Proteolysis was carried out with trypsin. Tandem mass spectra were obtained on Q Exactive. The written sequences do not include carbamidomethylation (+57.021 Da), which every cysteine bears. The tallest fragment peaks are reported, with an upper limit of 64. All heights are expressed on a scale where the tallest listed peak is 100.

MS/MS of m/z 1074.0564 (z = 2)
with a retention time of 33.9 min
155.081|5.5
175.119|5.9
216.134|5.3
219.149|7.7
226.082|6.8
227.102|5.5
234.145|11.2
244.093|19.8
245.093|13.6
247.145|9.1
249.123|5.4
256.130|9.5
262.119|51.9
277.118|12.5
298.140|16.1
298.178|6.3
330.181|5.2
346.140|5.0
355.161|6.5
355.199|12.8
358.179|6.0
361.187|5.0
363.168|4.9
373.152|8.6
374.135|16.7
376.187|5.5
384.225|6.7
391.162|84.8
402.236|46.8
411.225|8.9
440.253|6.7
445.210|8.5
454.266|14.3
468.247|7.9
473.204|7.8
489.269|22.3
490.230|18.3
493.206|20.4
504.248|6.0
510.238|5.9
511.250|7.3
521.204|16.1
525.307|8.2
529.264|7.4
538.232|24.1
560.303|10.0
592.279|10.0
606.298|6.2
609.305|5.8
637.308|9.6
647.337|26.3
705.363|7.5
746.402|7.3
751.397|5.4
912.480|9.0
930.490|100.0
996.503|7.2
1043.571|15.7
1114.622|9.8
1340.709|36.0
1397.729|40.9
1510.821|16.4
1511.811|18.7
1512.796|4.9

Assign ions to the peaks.
y2 at 234.145; y4 at 402.236; y5 at 489.269; y6 at 560.303; y7 at 647.337; y8 at 746.402; y10 at 930.490; y11 at 1043.571; y12 at 1114.622; y14 at 1340.709; y15 at 1397.729; y16 at 1510.821; b2 at 262.119; b3 at 391.162; b4 at 538.232; y2-H2O at 216.134; y4-H2O at 384.225; y10-H2O at 912.480; b2-NH3 at 245.093; b3-H2O at 373.152; b3-NH3 at 374.135; b4-NH3 at 521.204; a3 at 363.168; a4 at 510.238; int(GP) at 155.081; int(FV-CO) at 219.149; int(NE-H2O) at 226.082; int(PE) at 227.102; int(NE) at 244.093; int(FV) at 247.145; int(EF-CO) at 249.123; int(ASP) at 256.130; int(EF) at 277.118; int(PEA) at 298.140; int(LPS) at 298.178; int(GPEA) at 355.161; int(EFV-H2O) at 358.179; int(EFV) at 376.187; int(PEAL) at 411.225; int(NEFV) at 490.230; int(PSVSAS) at 529.264; y16 iso1 at 1511.811

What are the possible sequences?
FNEFVLGPEALPSVSASPASK (0.99)

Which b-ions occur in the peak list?
b2, b3 and b4.

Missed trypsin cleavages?
No site was missed.

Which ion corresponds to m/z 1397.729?
What appears at m/z 1397.729 is y15, namely the last 15 residues (GPEALPSVSASPASK), charge 1+.